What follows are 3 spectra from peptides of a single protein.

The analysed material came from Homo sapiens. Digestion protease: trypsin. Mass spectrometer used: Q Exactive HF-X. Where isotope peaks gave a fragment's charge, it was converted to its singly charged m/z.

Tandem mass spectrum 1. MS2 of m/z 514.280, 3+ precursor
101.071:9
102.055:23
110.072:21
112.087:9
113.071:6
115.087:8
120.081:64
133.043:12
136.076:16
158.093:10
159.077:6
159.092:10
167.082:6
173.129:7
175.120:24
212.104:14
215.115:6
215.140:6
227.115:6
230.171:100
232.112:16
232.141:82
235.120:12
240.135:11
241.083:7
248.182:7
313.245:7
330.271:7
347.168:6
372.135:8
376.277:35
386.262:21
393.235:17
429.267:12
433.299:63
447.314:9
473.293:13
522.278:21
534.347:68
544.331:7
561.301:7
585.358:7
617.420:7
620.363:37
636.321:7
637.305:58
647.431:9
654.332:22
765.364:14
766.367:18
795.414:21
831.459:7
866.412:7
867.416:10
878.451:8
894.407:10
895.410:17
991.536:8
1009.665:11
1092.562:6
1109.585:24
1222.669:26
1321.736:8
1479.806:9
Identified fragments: 101.071: imm Q; 102.055: imm E; 136.076: imm Y; 230.171: intact tag; 376.277: y1; 393.235: b1; 433.299: y2; 522.278: b2; 534.347: y3; 637.305: b3; 647.431: y4; 765.364: b4; 866.412: a5; 894.407: b5
Match: (+229.16)-YEDQELTGK(+229.16)
Conf.: 99%

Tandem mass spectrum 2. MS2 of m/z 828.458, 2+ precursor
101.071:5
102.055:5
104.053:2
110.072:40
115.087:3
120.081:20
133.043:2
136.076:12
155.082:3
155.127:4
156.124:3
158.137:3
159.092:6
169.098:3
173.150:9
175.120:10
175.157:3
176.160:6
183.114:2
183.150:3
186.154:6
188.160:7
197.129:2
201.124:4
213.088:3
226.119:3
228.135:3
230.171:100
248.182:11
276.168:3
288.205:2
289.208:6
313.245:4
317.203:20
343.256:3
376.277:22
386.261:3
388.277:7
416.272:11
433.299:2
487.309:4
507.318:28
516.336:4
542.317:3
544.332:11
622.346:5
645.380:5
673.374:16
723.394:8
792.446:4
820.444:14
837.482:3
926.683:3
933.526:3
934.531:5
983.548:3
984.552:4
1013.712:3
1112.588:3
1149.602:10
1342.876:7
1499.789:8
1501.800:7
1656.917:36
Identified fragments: 101.071: imm Q; 102.055: imm E; 104.053: imm M; 120.081: imm F; 230.171: intact tag; 289.208: a1; 317.203: b1; 376.277: y1; 388.277: a2; 416.272: b2; 507.318: y2; 516.336: a3; 544.332: b3; 622.346: y3; 645.380: a4; 673.374: b4; 723.394: y4; 792.446: a5; 820.444: b5; 933.526: b6; 983.548: y6; 1112.588: y7; 1149.602: b8
Match: (+229.16)-SVQEFLTDMK(+229.16)
Conf.: 99%

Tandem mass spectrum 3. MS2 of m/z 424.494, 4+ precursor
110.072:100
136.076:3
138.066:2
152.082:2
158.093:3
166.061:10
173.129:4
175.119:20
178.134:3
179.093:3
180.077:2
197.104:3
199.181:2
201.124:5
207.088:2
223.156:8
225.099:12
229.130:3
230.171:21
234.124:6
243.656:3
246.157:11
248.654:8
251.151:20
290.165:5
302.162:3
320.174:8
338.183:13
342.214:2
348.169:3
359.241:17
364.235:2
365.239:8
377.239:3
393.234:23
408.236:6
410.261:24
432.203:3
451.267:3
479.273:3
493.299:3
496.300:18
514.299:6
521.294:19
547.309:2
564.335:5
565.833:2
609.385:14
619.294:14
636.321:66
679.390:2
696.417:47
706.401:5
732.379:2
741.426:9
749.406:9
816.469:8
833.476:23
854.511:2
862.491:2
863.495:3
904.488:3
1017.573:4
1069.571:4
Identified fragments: 110.072: imm H; 136.076: imm Y; 158.093: y1-NH3; 173.129: int SI-CO; 175.119: y1; 197.104: int HS-CO; 201.124: int SI; 207.088: int HS-H2O; 223.156: int IH-CO; 225.099: int HS; 229.130: y2-NH3; 230.171: intact tag; 246.157: y2; 248.654: y4²⁺; 251.151: int IH; 320.174: int IHS-H2O; 338.183: int IHS; 342.214: y3-NH3; 359.241: y3; 364.235: int IIH; 365.239: a1; 393.234: b1; 408.236: y7-H2O²⁺; 451.267: int IIHS; 479.273: y4-NH3; 493.299: a2; 496.300: y4; 521.294: b2; 609.385: y5; 619.294: b3-NH3; 636.321: b3; 679.390: y6-NH3; 696.417: y6; 732.379: b4-NH3; 749.406: b4; 833.476: y7; 862.491: b5
Match: (+229.16)-YQDIIHSIHLAR
Conf.: 99%

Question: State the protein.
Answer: Tyrosine-protein kinase BAZ1B (BAZ1B, Q9UIG0).

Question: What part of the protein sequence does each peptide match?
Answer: YEDQELTGK (580-588), YQDIIHSIHLAR (1025-1036), SVQEFLTDMK (1400-1409).

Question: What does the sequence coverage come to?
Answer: 2% of the sequence (31 out of 1483 residues).